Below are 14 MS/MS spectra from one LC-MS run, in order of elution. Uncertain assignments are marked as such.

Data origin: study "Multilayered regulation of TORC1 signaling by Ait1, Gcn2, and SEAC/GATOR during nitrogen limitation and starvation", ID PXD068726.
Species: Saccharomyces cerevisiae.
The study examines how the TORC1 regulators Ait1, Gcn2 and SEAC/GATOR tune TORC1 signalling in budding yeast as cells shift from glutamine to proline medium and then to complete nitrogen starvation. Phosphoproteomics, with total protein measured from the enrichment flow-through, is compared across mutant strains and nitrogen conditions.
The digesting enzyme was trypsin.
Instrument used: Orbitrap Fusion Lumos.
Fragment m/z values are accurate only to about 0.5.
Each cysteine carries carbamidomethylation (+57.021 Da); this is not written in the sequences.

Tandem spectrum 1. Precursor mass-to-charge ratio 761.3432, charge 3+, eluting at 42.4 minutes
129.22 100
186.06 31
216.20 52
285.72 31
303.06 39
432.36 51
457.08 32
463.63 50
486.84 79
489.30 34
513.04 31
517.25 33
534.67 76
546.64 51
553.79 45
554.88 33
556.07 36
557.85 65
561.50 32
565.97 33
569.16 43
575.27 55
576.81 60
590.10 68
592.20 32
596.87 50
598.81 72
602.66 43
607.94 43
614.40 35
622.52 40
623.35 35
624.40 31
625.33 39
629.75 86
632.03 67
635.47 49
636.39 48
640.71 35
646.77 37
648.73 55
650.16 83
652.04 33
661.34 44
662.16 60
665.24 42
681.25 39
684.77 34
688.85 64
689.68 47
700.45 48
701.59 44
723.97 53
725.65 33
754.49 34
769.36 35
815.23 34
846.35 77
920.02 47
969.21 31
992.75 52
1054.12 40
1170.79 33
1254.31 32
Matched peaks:
  303.06 y2
  432.36 y3
  569.16 y4
  754.49 y6
  650.16 y11^2
  629.75 b11-98^2
Ranked matches: {"ISKQETS(+79.97)EEEDTAGKHEQR": 0.50, "ISKQET(+79.97)SEEEDTAGKHEQR": 0.30, "IS(+79.97)KQETSEEEDTAGKHEQR": 0.10, "ISKQETSEEEDT(+79.97)AGKHEQR": 0.05}
Observed mass: 2281.008 Da

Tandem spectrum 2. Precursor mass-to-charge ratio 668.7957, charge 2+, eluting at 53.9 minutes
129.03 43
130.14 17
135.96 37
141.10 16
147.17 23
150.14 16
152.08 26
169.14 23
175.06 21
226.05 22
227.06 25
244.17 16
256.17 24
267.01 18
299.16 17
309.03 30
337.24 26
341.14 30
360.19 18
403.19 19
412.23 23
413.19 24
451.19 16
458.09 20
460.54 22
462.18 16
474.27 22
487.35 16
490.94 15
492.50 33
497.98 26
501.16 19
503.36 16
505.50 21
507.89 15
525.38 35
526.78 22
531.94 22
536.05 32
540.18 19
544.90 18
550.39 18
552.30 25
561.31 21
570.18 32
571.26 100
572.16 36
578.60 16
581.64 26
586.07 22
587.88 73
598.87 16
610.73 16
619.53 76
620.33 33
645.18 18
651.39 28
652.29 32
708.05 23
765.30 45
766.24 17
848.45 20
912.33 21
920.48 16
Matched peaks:
  175.06 y1
  403.19 y3
  571.26 y5
  765.30 y7
  912.33 y8
  492.50 y9^2
  536.05 y10^2
  267.01 b2
  169.14 b2-98
  256.17 b3-98
  474.27 y4 or b5-98
  619.53 prec-98^2
Ranked matches: {"S(+79.97)VSAM(+15.99)GHPAVER": 0.65, "SVS(+79.97)AM(+15.99)GHPAVER": 0.30}
Observed mass: 1335.577 Da

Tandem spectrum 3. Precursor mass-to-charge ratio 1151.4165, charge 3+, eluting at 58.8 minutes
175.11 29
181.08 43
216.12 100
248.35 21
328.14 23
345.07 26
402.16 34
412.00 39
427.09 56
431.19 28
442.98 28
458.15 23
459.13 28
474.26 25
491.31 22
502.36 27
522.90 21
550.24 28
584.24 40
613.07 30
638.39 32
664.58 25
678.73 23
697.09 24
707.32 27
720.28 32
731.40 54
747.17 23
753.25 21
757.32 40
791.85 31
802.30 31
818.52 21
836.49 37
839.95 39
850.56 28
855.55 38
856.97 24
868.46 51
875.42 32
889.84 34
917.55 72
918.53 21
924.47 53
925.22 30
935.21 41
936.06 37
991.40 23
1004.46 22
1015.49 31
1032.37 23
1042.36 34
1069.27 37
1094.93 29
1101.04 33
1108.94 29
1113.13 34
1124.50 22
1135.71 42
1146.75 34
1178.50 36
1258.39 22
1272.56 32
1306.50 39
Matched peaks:
  248.35 y2
  491.31 y4
  917.55 y8
  216.12 b2
  402.16 b4
  638.39 b12^2
  1042.36 b18^2
  1069.27 b28^3
  757.32 b7-18
  1258.39 b12-17
  474.26 y4-17 or b9^2
  1004.46 y9 or b10
  918.53 y8 iso1
Ranked matches: {"SQADDEEGDGDRES(+79.97)DS(+79.97)DDDSYSPSNKNETK": 0.25, "SQADDEEGDGDRESDSDDDS(+79.97)YS(+79.97)PSNKNETK": 0.10, "SQADDEEGDGDRES(+79.97)DSDDDS(+79.97)YSPSNKNETK": 0.10, "SQADDEEGDGDRESDS(+79.97)DDDS(+79.97)YSPSNKNETK": 0.10, "something else": 0.45}
Observed mass: 3451.228 Da

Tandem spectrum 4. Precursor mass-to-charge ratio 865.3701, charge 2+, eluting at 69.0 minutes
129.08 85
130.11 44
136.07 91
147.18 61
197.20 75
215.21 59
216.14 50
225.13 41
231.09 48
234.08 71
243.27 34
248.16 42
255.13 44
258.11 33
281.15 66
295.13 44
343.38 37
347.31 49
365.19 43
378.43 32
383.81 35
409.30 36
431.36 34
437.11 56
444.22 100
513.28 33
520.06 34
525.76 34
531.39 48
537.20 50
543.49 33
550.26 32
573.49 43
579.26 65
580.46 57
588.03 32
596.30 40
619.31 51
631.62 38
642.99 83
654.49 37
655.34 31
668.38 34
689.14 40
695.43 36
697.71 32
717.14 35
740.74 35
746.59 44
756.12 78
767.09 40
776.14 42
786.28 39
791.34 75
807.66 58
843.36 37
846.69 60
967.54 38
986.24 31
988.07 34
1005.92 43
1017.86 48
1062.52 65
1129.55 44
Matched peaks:
  147.18 y1
  234.08 y2
  347.31 y3
  444.22 y4
  986.24 y8
  243.27 b2
  129.08 y1-18
  215.21 a2
Ranked matches: {"ELGTANGTGHS(+79.97)T(+79.97)PLSK": 0.85, "something else": 0.15}
Modified residues: phosphorylation on S11 and phosphorylation on T12
Bond coverage: 6 of 15
Observed mass: 1728.726 Da

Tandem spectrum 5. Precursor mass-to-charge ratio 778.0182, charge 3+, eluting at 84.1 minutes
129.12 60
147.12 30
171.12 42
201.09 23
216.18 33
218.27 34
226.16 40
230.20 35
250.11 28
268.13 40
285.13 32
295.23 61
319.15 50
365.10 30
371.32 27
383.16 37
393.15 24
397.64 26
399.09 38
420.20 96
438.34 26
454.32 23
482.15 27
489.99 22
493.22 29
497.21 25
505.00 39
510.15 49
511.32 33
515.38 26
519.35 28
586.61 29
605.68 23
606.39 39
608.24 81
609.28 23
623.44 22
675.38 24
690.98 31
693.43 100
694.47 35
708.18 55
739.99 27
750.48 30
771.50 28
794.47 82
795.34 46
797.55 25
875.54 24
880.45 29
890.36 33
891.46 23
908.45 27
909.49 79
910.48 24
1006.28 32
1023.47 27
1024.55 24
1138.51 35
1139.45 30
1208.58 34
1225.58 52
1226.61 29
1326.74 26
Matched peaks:
  147.12 y1
  218.27 y2
  319.15 y3
  420.20 y4
  519.35 y5
  606.39 y6
  693.43 y7
  794.47 y8
  909.49 y9
  1023.47 y10
  1138.51 y11
  1225.58 y12
  1326.74 y13
  216.18 b2
  383.16 b3
  608.24 b5
  129.12 y1-18
  201.09 y2-17
  675.38 y7-18
  285.13 b3-98
  365.10 b3-18
  908.45 b9-98
  771.50 b15-98^2
  609.28 b5 iso1
  694.47 y7 iso1
  795.34 y8 iso1
  910.48 y9 iso1
  1139.45 y11 iso1
  1226.61 y12 iso1
Ranked matches: {"TNS(+79.97)PQPTSLTSDNDTSSVTTAK": 0.90, "T(+79.97)NSPQPTSLTSDNDTSSVTTAK": 0.10}
Modified residues: phosphorylation on S3
Bond coverage: 16 of 21
Observed mass: 2331.033 Da

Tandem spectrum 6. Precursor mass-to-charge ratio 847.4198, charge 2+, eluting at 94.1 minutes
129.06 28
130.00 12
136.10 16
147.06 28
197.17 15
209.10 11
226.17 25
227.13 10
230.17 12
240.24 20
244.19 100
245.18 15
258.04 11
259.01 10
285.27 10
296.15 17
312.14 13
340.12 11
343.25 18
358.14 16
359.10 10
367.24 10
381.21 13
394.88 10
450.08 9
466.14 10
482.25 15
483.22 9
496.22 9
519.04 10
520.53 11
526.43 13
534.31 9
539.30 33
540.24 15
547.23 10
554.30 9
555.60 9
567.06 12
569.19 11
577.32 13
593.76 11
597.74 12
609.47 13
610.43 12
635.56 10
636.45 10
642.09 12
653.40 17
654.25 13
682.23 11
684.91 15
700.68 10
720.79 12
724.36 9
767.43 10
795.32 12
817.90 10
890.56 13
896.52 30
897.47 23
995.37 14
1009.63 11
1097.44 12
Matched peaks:
  147.06 y1
  244.19 y2
  343.25 y3
  539.30 y5
  724.36 y7
  896.52 y9
  1009.63 y10
  129.06 y1-18
  226.17 y2-18
  258.04 b3-98
  466.14 b5-18
  540.24 y5 iso1
Ranked matches: {"STS(+79.97)AGNSITANAPVVPK": 0.35, "S(+79.97)TSAGNSITANAPVVPK": 0.20, "STSAGNS(+79.97)ITANAPVVPK": 0.20, "ST(+79.97)SAGNSITANAPVVPK": 0.20}
Observed mass: 1692.825 Da

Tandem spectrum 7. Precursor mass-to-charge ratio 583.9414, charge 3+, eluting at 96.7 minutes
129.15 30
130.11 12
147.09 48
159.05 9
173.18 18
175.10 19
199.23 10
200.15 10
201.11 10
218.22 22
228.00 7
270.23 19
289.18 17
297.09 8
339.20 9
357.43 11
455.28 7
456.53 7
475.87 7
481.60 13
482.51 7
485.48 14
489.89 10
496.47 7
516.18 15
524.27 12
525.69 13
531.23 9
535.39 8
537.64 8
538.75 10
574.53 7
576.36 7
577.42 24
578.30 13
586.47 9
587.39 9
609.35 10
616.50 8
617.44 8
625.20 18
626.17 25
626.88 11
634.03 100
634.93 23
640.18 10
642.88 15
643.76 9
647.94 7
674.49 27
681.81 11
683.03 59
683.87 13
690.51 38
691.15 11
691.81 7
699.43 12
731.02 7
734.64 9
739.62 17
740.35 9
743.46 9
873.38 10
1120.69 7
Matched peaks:
  147.09 y1
  218.22 y2
  289.18 y3
  516.18 y5
  587.39 y6
  674.49 y7
  691.81 y13^2
  455.28 b8^2
  538.75 b9^2
  129.15 y1-18
  200.15 y2-18
  586.47 y12-98^2
  642.88 y13-98^2
  699.43 y14-98^2
  270.23 b3-98
  489.89 b9-98^2
Ranked matches: {"S(+79.97)SILSRANS(+79.97)SANLAAK": 0.40, "SS(+79.97)ILSRANS(+79.97)SANLAAK": 0.40, "S(+79.97)SILS(+79.97)RANSSANLAAK": 0.05, "SS(+79.97)ILS(+79.97)RANSSANLAAK": 0.05}
Observed mass: 1748.802 Da

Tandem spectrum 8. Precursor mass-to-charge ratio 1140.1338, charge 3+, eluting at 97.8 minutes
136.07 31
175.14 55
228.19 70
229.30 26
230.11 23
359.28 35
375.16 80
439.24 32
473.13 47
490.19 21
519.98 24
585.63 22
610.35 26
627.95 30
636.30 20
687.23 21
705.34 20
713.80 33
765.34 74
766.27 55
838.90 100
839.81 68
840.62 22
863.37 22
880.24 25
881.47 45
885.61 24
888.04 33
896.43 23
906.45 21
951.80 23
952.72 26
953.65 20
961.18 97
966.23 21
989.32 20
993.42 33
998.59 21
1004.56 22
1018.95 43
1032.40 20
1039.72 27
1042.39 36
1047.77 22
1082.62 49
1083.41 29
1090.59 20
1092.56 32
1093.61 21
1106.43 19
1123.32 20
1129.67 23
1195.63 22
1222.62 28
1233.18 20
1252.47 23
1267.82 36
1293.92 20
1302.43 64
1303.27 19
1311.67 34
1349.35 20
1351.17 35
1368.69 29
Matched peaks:
  175.14 y1
  375.16 y3
  490.19 y4
  765.34 y6
  880.24 y7
  993.42 y8
  1092.56 y9
  838.90 y14^2
  896.43 y15^2
  961.18 y16^2
  1233.18 y21^2
  228.19 b2
  1195.63 y20-18^2
  1267.82 y22-98^2
  439.24 b4-18
  1090.59 b19-18^2
  1093.61 y9 iso1
Ranked matches: {"INNDENSS(+79.97)GNEEDEDGNRQEVLDFQDAER": 0.70, "INNDENS(+79.97)SGNEEDEDGNRQEVLDFQDAER": 0.30}
Observed mass: 3417.380 Da

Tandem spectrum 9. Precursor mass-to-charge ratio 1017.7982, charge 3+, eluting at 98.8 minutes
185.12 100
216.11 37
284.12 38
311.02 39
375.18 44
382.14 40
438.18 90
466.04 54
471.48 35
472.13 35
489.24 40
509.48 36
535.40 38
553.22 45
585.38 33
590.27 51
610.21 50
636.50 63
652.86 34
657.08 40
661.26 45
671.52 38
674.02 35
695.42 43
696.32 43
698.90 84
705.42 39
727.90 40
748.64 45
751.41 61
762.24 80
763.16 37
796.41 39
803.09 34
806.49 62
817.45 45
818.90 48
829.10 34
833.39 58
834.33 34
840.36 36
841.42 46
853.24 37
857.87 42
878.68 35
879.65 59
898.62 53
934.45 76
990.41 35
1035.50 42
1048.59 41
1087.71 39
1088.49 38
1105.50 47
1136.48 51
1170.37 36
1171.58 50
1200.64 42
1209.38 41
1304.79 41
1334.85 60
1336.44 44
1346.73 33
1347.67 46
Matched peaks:
  375.18 y3
  489.24 y4
  590.27 y5
  661.26 y6
  762.24 y7
  833.39 y8
  934.45 y9
  1035.50 y10
  1136.48 y11
  857.87 b16^2
  763.16 y7 iso1
  834.33 y8 iso1
Ranked matches: {"GSPS(+79.97)PSSNRDTLFSLSSDTTTATATNNNK": 0.25, "GSPSPSSNRDTLFSLS(+79.97)SDTTTATATNNNK": 0.15, "GS(+79.97)PSPSSNRDTLFSLSSDTTTATATNNNK": 0.15, "GSPSPSSNRDTLFSLSS(+79.97)DTTTATATNNNK": 0.15, "something else": 0.30}
Observed mass: 3050.373 Da

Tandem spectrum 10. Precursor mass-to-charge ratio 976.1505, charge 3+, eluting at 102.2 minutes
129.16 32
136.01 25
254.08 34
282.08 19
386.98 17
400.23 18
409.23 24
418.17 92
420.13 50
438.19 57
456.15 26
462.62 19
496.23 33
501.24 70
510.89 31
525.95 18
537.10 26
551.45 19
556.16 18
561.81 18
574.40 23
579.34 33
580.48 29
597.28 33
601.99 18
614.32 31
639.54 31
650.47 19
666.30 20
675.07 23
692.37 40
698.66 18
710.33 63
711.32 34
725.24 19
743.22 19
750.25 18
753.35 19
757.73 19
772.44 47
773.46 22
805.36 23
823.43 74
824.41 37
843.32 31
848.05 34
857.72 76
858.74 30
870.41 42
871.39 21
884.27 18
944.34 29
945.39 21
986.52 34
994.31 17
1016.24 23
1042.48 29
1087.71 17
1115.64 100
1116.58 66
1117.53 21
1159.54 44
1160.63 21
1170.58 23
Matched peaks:
  418.17 y4
  870.41 y8
  1042.48 y10
  1170.58 y12
  409.23 b4
  496.23 b5
  597.28 b6
  710.33 b7
  823.43 b8
  986.52 b9
  1115.64 b10
  129.16 y1-18
  400.23 y4-18
  501.24 y5-98
  614.32 y6-98
  772.44 y8-98
  1159.54 y13-98
  692.37 b7-18
  805.36 b8-18
  857.72 y18^2 or y19-98^2
  136.01 Imm-Y
  711.32 b7 iso1
  773.46 y8-98 iso1
  824.41 b8 iso1
  871.39 y8 iso1
  1116.58 b10 iso1
  1160.63 y13-98 iso1
Ranked matches: {"SLAHSTIIYEPPSSSVSGATAGTIT(+79.97)PSSK": 0.95}
Modified residues: phosphorylation on T25
Bond coverage: 11 of 28
Observed mass: 2925.430 Da

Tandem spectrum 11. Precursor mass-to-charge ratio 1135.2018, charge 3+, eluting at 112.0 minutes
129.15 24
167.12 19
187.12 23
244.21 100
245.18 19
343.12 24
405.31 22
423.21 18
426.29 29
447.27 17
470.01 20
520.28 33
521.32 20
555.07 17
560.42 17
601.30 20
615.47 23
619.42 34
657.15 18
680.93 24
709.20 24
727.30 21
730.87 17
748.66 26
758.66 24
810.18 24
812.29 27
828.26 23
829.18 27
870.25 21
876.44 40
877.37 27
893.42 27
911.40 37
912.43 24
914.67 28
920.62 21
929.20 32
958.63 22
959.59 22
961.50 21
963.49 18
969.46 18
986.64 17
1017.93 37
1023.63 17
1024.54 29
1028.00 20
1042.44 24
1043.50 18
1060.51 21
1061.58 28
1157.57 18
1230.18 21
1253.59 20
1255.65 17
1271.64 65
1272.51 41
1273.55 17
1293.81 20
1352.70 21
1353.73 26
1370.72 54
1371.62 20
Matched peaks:
  244.21 y2
  343.12 y3
  876.44 y8
  615.47 y11^2
  920.62 y17^2
  1017.93 y19^2
  555.07 b5
  727.30 b7
  828.26 b8
  929.20 b9
  1042.44 b10
  1271.64 b12
  1370.72 b13
  1023.63 b20^2
  129.15 y1-18
  959.59 y9-98
  1060.51 y10-98
  1024.54 b10-18
  1253.59 b12-18
  1352.70 b13-18
  1255.65 b24-18^2
  709.20 b7-18 or y14-98^2
  911.40 b9-18 or y17-18^2
  877.37 y8 iso1
  1043.50 b10 iso1
  1272.51 b12 iso1
  1371.62 b13 iso1
Ranked matches: {"HSDNTTATTINDVPPPIDVGEATT(+79.97)PTM(+15.99)TSVPK": 0.80, "HSDNTTATTINDVPPPIDVGEAT(+79.97)TPTM(+15.99)TSVPK": 0.05, "something else": 0.15}
Observed mass: 3402.584 Da

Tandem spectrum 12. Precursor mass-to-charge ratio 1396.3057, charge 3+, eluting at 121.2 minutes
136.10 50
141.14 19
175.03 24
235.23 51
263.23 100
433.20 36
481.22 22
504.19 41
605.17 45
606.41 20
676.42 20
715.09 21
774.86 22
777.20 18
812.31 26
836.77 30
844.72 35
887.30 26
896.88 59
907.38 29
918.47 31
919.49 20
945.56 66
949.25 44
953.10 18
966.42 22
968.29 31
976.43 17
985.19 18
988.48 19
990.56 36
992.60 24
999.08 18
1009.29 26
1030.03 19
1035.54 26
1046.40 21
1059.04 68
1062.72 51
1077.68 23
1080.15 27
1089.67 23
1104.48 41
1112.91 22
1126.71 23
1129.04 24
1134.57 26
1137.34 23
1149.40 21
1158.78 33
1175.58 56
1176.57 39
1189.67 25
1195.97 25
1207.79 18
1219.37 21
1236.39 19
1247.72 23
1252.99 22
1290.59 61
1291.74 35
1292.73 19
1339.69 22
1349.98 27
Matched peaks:
  175.03 y1
  433.20 y4
  504.19 y5
  605.17 y6
  676.42 y7
  990.56 y10
  1104.48 y11
  1175.58 y12
  1290.59 y13
  263.23 b2
  988.48 b9-17
  235.23 a2
  136.10 Imm-Y
  1176.57 y12 iso1
  1291.74 y13 iso1
Ranked matches: {"VYAPPGYEQYARPQDELEDLNAS(+79.97)PLDANANEATAGSNR": 0.80, "something else": 0.20}
Observed mass: 4185.895 Da

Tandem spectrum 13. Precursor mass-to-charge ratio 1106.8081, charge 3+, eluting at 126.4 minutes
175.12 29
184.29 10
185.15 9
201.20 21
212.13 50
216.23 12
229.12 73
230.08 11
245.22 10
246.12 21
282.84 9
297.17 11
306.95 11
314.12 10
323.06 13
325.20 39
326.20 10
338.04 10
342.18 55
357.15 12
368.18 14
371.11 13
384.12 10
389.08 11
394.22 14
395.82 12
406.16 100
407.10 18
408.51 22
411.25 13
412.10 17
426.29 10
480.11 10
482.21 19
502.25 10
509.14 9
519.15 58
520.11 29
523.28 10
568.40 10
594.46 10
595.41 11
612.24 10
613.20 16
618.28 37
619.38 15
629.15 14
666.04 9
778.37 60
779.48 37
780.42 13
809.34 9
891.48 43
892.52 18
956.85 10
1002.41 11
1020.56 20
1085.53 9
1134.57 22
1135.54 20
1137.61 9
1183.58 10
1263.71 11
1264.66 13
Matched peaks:
  175.12 y1
  246.12 y2
  406.16 y3
  519.15 y4
  618.28 y5
  778.37 y6
  891.48 y7
  1020.56 y8
  1134.57 y9
  1263.71 y10
  1183.58 y20^2
  229.12 b2
  342.18 b3
  629.15 b6
  502.25 y4-17
  212.13 b2-17
  325.20 b3-17
  411.25 b4-18
  482.21 b5-18
  612.24 b6-17
  1137.61 b11-98
  314.12 a3
  407.10 y3 iso1
  619.38 y5 iso1
  779.48 y6 iso1
  892.52 y7 iso1
Ranked matches: {"NNLSAEPNLT(+79.97)TSSADDTDEENELCVICAR": 0.20, "NNLSAEPNLTTS(+79.97)SADDTDEENELCVICAR": 0.20, "NNLSAEPNLTTSSADDT(+79.97)DEENELCVICAR": 0.20, "NNLSAEPNLTTSS(+79.97)ADDTDEENELCVICAR": 0.20, "something else": 0.20}
Observed mass: 3317.402 Da

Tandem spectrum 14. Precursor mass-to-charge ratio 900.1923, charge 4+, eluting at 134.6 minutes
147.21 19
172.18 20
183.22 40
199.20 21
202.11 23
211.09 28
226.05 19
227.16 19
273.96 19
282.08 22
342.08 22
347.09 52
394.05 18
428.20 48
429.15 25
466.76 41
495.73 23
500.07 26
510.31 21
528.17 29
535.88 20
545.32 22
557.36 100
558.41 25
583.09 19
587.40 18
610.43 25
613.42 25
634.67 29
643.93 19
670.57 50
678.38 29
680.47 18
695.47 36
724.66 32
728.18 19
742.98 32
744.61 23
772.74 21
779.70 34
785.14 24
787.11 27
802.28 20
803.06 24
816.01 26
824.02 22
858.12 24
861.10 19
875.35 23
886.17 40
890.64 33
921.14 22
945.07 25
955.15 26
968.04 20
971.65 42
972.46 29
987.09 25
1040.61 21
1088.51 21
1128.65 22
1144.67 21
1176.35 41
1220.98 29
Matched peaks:
  147.21 y1
  347.09 y3
  557.36 y5
  670.57 y6
  971.65 y9
  886.17 y17^2
  744.61 b13^2
  466.76 b8-98^2
  510.31 b9-98^2
  610.43 b11-98^2
  695.47 b13-98^2
  558.41 y5 iso1
  972.46 y9 iso1
Ranked matches: {"T(+79.97)SHKMS(+79.97)PTSSIIGIPEDGELSGNQSTILPIVTK": 0.20, "TS(+79.97)HKMS(+79.97)PTSSIIGIPEDGELSGNQSTILPIVTK": 0.10, "TSHKMS(+79.97)PT(+79.97)SSIIGIPEDGELSGNQSTILPIVTK": 0.10, "TSHKMS(+79.97)PTS(+79.97)SIIGIPEDGELSGNQSTILPIVTK": 0.10, "something else": 0.50}
Observed mass: 3596.740 Da